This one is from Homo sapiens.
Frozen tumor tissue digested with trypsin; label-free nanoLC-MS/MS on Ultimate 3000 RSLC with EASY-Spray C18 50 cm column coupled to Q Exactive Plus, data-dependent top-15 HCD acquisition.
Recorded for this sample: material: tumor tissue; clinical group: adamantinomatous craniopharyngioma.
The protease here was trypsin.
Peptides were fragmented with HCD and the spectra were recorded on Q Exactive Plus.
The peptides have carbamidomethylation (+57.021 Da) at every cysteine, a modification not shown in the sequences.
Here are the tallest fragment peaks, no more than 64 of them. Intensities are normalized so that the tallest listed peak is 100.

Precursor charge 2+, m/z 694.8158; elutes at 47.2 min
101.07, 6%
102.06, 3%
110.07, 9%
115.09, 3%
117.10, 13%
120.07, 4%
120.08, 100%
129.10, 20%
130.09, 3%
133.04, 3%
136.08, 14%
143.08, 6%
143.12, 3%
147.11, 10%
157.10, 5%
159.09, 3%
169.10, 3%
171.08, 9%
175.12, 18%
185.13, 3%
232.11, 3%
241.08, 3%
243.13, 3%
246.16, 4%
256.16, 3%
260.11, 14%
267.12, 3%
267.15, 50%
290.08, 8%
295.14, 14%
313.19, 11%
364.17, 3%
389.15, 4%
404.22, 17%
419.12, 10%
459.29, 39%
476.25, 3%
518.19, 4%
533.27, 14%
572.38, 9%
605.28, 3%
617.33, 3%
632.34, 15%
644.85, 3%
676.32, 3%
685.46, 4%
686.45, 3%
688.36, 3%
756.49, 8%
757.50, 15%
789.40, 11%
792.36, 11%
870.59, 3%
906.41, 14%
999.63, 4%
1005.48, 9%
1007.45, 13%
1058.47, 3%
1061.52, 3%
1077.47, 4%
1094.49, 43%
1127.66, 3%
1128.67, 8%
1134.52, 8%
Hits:
1. FFSTNCVEGTAR (confident, 99%)
PTMs: only the fixed ones
Chemical formula: C59H89N17O20S
Explained intensity: 53%
Bonds covered: 9 of 11
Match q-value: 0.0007
Cleavage: one end was not made by the enzyme
Residues the ladder does not order: G9-T10
Annotation: y1 = 175.12; y2 = 246.16; y4 = 404.22; y5 = 533.27; y6 = 632.34; y7 = 792.36; y8 = 906.41; y9 = 1007.45; y10 = 1094.49; b2 = 295.14; y10-NH3 = 1077.47; b3-H2O = 364.17; a2 = 267.15; internal-CV-CO = 232.11; internal-CV = 260.11; internal-CVE = 389.15; immonium E = 102.06; immonium F = 120.08; immonium C(cam) = 133.04